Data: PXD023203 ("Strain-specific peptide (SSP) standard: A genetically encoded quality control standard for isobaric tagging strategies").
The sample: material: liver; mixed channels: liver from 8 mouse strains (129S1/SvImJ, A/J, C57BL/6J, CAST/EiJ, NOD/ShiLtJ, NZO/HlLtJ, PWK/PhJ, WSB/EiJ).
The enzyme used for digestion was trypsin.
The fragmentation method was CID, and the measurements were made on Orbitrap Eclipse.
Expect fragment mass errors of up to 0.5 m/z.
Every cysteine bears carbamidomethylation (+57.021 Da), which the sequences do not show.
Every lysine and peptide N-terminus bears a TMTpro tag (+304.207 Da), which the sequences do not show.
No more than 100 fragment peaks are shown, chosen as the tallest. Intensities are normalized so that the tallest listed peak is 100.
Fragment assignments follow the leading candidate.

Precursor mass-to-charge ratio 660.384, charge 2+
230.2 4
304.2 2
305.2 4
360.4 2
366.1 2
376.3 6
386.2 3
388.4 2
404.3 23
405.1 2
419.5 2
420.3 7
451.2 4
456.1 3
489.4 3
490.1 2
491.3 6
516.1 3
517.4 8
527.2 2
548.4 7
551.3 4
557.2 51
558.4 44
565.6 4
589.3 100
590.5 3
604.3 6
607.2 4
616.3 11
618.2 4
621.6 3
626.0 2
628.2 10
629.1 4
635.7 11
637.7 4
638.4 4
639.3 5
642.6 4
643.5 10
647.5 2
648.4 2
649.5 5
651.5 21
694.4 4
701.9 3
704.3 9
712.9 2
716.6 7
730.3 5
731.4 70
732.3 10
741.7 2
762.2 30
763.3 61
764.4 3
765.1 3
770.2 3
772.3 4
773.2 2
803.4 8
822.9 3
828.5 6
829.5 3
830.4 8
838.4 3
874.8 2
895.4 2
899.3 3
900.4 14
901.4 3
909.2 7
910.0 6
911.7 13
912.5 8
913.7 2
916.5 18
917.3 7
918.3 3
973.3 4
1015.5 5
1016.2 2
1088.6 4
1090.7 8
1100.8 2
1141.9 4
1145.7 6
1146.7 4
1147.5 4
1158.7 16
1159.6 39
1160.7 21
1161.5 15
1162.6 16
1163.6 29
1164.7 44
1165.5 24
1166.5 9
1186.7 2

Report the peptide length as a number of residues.
Length: 9 residues.

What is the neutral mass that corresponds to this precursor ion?
Multiplying (m/z − 1.00728) by 2 gives a neutral mass of 1318.753 Da.

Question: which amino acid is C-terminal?
Arginine (R)

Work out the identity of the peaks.
y5 (589.3) | y6 (704.3) | y7 (803.4) | y8 (916.5) | b1 (404.3) | b2 (517.4) | b3 (616.3) | b4 (731.4) | b5 (830.4) | b8 (1145.7) | y3-NH3 (386.2) | a1 (376.3) | a2 (489.4) | p-H2O(2+) (651.5) | y5 M+1 (590.5) | b4 M+1 (732.3) | y8 M+1 (917.3) | b8 M+1 (1146.7)

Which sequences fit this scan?
VLVDVSNNR [very high, 99%]

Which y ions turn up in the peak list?
y5, y6, y7 and y8.